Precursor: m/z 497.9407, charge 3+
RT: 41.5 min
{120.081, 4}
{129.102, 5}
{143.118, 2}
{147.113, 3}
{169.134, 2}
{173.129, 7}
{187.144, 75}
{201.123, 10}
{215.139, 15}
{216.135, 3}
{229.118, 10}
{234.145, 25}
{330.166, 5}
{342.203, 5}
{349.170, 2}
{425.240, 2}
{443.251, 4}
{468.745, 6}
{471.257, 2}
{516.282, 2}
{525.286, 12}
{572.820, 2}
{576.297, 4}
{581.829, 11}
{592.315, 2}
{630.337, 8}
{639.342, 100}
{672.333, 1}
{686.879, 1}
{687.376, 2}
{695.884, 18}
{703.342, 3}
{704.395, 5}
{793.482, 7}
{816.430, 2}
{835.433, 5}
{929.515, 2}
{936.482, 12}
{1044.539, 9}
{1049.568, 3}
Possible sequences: {"TLDLLTMKNLDSK": "99%"}
Share of listed intensity explained: 90%
Backbone bonds with an ion: 11 of 12
Residues whose order the peaks leave open: N9-L10
Assigned peaks: 147.113 -> y1+; 234.145 -> y2+; 349.170 -> y3+; 576.297 -> y5+; 704.395 -> y6+; 835.433 -> y7+; 936.482 -> y8+; 468.745 -> y8++; 1049.568 -> y9+; 525.286 -> y9++; 581.829 -> y10++; 639.342 -> y11++; 695.884 -> y12++; 215.139 -> b2+; 330.166 -> b3+; 443.251 -> b4+; 129.102 -> y1-H2O+; 216.135 -> y2-H2O+; 516.282 -> y9-H2O++; 572.820 -> y10-H2O++; 630.337 -> y11-H2O++; 686.879 -> y12-H2O++; 425.240 -> b4-H2O+; 187.144 -> a2+; 201.123 -> internal-LD-CO; 229.118 -> internal-LD; 342.203 -> internal-LDL; 471.257 -> internal-KNLD; 687.376 -> y12-H2O++ iso1

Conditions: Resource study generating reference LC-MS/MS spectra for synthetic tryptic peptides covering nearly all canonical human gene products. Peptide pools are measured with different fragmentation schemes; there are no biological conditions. Recorded for this sample: run type: standard. Ions fragmented via HCD. No biological sample was used; the peptides were synthesised.